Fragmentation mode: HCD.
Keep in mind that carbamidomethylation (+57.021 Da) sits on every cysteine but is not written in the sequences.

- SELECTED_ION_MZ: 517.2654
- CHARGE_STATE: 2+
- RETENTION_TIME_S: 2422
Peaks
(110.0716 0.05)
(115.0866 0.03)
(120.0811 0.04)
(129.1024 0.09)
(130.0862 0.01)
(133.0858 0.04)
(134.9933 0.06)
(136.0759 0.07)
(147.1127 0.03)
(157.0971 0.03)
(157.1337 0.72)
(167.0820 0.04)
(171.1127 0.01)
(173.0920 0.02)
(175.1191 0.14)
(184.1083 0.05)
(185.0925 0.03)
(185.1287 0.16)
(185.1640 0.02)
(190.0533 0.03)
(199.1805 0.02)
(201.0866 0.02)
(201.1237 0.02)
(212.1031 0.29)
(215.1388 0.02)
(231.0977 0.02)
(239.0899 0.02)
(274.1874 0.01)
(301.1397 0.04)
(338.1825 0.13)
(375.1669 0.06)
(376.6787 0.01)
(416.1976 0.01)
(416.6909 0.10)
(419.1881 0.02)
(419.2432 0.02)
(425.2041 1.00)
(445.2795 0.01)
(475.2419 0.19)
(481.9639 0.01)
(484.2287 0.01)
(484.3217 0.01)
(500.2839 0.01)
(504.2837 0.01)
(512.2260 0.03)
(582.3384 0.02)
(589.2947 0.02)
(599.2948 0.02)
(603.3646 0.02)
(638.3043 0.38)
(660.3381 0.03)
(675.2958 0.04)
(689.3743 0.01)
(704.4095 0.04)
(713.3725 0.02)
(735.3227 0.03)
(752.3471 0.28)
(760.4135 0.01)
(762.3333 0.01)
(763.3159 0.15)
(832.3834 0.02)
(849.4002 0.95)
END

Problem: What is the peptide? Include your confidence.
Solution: AIPNYHYR [confident]

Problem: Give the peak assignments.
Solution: 110.0716 is H immonium | 136.0759 is Y immonium | 157.1337 is a2 | 175.1191 is y1 | 184.1083 is PN-CO internal | 185.1287 is b2 | 212.1031 is PN internal | 338.1825 is y2 | 375.1669 is PNY internal | 376.6787 is y5++ | 416.6909 is y6-NH3++ | 425.2041 is y6++ | 475.2419 is y3 | 512.2260 is PNYH internal | 638.3043 is y4 | 735.3227 is y5-NH3 | 752.3471 is y5 | 849.4002 is y6

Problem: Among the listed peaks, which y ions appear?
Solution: y1, y2, y3, y4, y5 and y6.

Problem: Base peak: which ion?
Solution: What appears at m/z 425.2041 is y6++, namely the last 6 residues (PNYHYR), charge 2+.

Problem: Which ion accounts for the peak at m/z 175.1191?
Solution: m/z 175.1191 is identified as y1, representing the last residue (R), charge 1+.